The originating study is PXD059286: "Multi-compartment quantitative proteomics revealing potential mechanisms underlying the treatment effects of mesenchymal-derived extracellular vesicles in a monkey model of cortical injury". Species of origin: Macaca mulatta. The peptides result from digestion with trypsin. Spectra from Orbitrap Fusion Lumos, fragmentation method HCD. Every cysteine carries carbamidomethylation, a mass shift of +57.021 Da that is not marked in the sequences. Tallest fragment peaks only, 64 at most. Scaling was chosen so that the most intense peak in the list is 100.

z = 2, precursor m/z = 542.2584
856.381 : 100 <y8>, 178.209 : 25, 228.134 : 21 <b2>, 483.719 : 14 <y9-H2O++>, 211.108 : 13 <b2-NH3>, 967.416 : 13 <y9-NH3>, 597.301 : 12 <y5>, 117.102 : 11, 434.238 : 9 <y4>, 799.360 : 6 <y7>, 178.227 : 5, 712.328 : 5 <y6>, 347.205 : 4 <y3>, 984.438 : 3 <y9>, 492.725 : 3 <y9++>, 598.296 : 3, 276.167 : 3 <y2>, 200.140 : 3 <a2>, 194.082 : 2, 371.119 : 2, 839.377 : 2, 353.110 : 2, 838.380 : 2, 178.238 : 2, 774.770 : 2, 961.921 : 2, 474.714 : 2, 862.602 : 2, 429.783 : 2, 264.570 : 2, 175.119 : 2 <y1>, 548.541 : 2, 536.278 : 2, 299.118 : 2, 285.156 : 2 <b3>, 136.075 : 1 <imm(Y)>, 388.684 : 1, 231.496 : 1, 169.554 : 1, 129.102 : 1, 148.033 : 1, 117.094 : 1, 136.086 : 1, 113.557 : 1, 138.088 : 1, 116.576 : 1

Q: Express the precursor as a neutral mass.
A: 1082.502 Da = 2 × (m/z − 1.00728).

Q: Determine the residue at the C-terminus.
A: Arginine, R.

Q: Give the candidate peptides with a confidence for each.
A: VQGSDYSATR
P(correct): 99%

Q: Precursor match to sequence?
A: The expected m/z is 542.2569, making the error +2.8 ppm.